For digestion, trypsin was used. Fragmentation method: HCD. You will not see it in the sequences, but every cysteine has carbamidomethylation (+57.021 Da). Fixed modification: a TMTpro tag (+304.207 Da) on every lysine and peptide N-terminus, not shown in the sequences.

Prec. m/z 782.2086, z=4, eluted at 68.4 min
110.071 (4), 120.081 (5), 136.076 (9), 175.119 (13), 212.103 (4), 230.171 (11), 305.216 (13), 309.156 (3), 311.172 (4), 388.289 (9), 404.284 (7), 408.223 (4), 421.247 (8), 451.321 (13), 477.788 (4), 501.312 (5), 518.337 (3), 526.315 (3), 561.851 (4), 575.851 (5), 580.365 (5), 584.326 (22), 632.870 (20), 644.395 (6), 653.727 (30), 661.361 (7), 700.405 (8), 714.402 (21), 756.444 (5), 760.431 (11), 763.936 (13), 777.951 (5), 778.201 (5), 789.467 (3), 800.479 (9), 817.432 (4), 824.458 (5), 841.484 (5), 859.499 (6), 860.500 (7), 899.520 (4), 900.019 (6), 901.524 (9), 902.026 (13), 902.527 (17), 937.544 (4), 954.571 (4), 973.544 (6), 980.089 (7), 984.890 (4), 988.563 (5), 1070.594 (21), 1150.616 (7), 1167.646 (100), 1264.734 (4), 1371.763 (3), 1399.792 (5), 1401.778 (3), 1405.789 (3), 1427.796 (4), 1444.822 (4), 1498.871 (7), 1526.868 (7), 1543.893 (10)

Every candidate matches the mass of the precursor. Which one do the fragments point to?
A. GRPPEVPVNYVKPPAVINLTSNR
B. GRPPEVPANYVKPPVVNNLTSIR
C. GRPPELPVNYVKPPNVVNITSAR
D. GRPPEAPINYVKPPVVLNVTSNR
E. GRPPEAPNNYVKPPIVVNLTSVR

The answer is C.

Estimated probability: 99%
Annotation: {"136.076": "imm(Y)", "175.119": "y1", "212.103": "internal PN", "305.216": "whole tag", "309.156": "internal PPN", "311.172": "internal PVN", "408.223": "internal PPNV", "421.247": "b5^2", "477.788": "b6^2", "501.312": "b2-NH3", "518.337": "b2", "526.315": "b7^2", "575.851": "b8^2", "584.326": "y11^2", "632.870": "b9^2", "653.727": "b12^3", "661.361": "y6", "714.402": "b10^2", "756.444": "b15^3", "760.431": "y7", "763.936": "b11^2", "777.951": "prec-NH3^4", "778.201": "prec-NH3^4 M+1", "789.467": "b16^3", "800.479": "y12^2", "824.458": "b5-NH3", "841.484": "b5", "859.499": "y8", "860.500": "b18^3", "937.544": "b6-NH3", "954.571": "b6", "973.544": "y9", "980.089": "b12^2", "988.563": "y15^2", "1070.594": "y10", "1150.616": "y11-NH3", "1167.646": "y11", "1264.734": "b9", "1427.796": "b10", "1498.871": "a11", "1526.868": "b11"}